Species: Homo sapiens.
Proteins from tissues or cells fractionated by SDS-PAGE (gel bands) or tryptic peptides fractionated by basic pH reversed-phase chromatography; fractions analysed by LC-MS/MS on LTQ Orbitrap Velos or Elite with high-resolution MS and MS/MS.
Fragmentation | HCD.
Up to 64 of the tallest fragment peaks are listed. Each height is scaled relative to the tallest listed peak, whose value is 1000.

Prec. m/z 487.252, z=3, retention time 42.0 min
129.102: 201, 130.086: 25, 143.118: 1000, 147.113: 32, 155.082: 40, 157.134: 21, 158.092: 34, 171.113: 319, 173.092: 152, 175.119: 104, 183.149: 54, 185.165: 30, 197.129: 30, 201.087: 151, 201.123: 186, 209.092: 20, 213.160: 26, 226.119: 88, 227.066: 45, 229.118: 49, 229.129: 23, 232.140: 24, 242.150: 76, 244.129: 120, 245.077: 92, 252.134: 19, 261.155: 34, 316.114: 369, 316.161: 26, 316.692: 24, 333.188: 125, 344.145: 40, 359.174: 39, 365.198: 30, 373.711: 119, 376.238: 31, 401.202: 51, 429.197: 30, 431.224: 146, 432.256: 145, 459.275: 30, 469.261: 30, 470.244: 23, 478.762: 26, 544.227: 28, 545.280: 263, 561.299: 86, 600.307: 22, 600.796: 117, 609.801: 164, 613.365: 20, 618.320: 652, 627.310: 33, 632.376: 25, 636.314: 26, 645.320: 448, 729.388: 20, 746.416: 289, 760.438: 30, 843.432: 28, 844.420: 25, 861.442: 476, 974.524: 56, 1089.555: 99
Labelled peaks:
| m/z | ion |
|---|---|
| 143.118 | a2 |
| 618.320 | y6 |
| 861.442 | y8 |
| 645.320 | y12(2+) |
| 316.114 | internal AED |
| 171.113 | b2 |
| 746.416 | y7 |
| 545.280 | y10(2+) |
| 201.123 | internal DI-CO |
| 609.801 | y11(2+) |
| 173.092 | internal AE-CO |
| 201.087 | internal AE |
| 431.224 | y8(2+) |
| 432.256 | y4 |
| 333.188 | y3 |
| 244.129 | internal DK |
| 373.711 | y7(2+) |
| 600.796 | y11-H2O(2+) |
| 175.119 | y1 |
| 1089.555 | y10 |
| 245.077 | internal ED |
| 561.299 | y5 |
| 242.150 | b3 |
| 974.524 | y9 |
| 229.118 | internal DI |
| 227.066 | internal ED-H2O |
| 344.145 | internal DID |
| 158.092 | y1-NH3 |
| 365.198 | y7-NH3(2+) |
| 429.197 | internal LAED |
| 843.432 | y8-H2O |
| 636.314 | y12-H2O(2+) |
| 316.161 | y3-NH3 |
| 478.762 | y9-H2O(2+) |
| 844.420 | y8-NH3 |
| 229.129 | y2-NH3 |
| 600.307 | y6-H2O |
| 729.388 | y7-NH3 |
Proposed sequence: GLAEDIDKGEVSAR
Match probability: 99%
Chemical formula: C60H102N18O24; Matched intensity: 86%; Bond coverage: 11 of 13; Source protein: Elongation factor 2 (EEF2, P13639); Location: 612-625; Protein's organism: Homo sapiens; Stretches of unproven order: G1-L2, S12-A13